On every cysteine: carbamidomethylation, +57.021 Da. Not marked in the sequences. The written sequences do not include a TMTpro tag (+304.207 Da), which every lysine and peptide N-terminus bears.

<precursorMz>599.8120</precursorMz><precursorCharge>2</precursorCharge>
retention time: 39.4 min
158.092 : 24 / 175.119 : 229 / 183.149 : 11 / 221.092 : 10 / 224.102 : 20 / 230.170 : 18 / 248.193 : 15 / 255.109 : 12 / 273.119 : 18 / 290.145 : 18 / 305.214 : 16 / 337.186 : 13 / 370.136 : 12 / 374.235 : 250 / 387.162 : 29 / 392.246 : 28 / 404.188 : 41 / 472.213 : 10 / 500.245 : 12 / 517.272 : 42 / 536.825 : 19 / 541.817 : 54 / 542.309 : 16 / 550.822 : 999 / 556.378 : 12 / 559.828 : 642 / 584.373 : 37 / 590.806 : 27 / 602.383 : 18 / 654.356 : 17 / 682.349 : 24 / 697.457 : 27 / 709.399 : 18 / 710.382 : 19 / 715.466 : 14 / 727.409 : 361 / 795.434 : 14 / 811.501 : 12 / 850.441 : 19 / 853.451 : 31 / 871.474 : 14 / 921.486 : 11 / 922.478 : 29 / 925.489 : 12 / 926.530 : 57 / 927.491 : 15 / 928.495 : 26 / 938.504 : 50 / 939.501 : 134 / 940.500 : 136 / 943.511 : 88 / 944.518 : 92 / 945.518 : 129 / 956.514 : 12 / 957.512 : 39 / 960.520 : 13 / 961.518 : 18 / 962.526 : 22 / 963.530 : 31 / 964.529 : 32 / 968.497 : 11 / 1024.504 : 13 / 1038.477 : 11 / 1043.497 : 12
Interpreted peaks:
y1 175.12
y2 290.15
y3 404.19
y4 517.27
y6 727.41
b1 472.21
b3 682.35
b4 795.43
b6 1024.50
y1-NH3 158.09
y2-NH3 273.12
y3-NH3 387.16
y4-NH3 500.25
y6-H2O 709.40
y6-NH3 710.38
b3-H3PO4 584.37
b4-H3PO4 697.46
b5-H3PO4 811.50
b6-H3PO4 926.53
a3 654.36
prec-H3PO4++ 550.82
prec-H2O++ 590.81
cleaved tag 305.21
Possible peptides:
1. S(ph)PLLNDR (confidence 0.99)
Mods: phosphorylation on S1 | Formula: C42[13C]7H85N12[15N]2O18P | Backbone bonds with an ion: 5 of 6 | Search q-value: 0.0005 | Protein: Serine/threonine-protein kinase PRP4 homolog (PRP4K, Q13523) | Species: Homo sapiens | Neutral mass: 1197.609 Da | Residues the ladder does not order: P2-L3

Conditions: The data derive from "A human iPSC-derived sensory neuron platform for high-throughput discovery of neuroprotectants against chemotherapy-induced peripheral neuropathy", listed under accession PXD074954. Material from Homo sapiens was analysed. The study builds a human iPSC-derived sensory neuron model of paclitaxel-induced axon degeneration and screens kinase inhibitors for neuroprotection, identifying STE20 kinases (MAP4K4, MINK1, TNIK) as targets. This dataset holds the 24 high-pH reversed-phase fractions of one TMTpro 18plex phosphoproteome multiplex, in which the compared conditions are mixed within each run. Sample conditions: run type: fraction series; extract: Fe-NTA phosphopeptide enrichment; fraction: 23. Protein digestion was performed with trypsin. For these measurements the instrument was Orbitrap Ascend and fragmentation was done by HCD.